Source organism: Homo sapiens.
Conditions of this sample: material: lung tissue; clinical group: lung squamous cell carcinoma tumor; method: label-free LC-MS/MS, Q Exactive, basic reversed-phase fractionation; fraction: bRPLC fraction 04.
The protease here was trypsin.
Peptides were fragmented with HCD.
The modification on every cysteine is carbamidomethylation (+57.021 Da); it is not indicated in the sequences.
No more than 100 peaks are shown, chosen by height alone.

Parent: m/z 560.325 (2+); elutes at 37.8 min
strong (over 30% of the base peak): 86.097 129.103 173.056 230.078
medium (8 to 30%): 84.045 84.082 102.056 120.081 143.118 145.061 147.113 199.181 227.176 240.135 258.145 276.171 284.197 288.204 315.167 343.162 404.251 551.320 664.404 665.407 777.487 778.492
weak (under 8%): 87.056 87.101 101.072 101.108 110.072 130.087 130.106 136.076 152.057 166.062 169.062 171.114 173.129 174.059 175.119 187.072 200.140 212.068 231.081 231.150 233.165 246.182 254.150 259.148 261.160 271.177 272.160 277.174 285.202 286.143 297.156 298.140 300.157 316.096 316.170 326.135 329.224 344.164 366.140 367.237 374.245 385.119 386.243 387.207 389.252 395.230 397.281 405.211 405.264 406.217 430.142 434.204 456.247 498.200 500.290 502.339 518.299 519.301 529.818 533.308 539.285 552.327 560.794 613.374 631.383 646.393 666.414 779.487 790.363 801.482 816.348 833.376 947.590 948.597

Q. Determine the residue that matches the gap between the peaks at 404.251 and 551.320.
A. The match is phenylalanine (F): gap 147.069, residue mass 147.068.

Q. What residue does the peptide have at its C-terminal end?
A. K (lysine).

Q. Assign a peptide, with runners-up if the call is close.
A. [+43.0058]-EGIILFKEK 0.99

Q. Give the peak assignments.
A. 147.113 = y1, 404.251 = y3, 551.320 = y4, 664.404 = y5, 777.487 = y6, 389.252 = y6 2+, 947.590 = y8, 173.056 = b1, 230.078 = b2, 343.162 = b3, 456.247 = b4, 129.103 = y1-H2O, 130.087 = y1-NH3, 258.145 = y2-H2O, 386.243 = y3-H2O, 533.308 = y4-H2O, 646.393 = y5-H2O, 212.068 = b2-H2O, 145.061 = a1, 315.167 = a3, 143.118 = int GI-CO, 171.114 = int GI, 199.181 = int II-CO, 227.176 = int II, 233.165 = int LF-CO, 261.160 = int LF, 276.171 = int FK, 284.197 = int GII, 374.245 = int ILF, 397.281 = int GIIL, 502.339 = int ILFK, 518.299 = int LFKE, 84.045 = imm(E-H2O), 84.082 = imm(K-NH3), 86.097 = imm(L/I), 101.108 = imm(K), 102.056 = imm(E), 120.081 = imm(F), 87.101 = imm(L/I) isotope, 130.106 = y1-H2O isotope, 174.059 = b1 isotope, 231.081 = b2 isotope, 259.148 = y2-H2O isotope, 277.174 = int FK isotope, 285.202 = int GII isotope, 316.170 = a3 isotope, 344.164 = b3 isotope, 519.301 = int LFKE isotope, 552.327 = y4 isotope, 665.407 = y5 isotope, 666.414 = y5 2nd isotope, 778.492 = y6 isotope, 948.597 = y8 isotope

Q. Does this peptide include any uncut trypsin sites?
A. Total missed: 1 (after K7).

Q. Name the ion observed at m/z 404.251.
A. For m/z 404.251, the assignment is y3: the last 3 residues (KEK), charge 1+.

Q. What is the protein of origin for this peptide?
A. Lupus La protein (SSB, P05455), residues 270 to 278.

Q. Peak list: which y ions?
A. y1, y3, y4, y5, y6 and y8.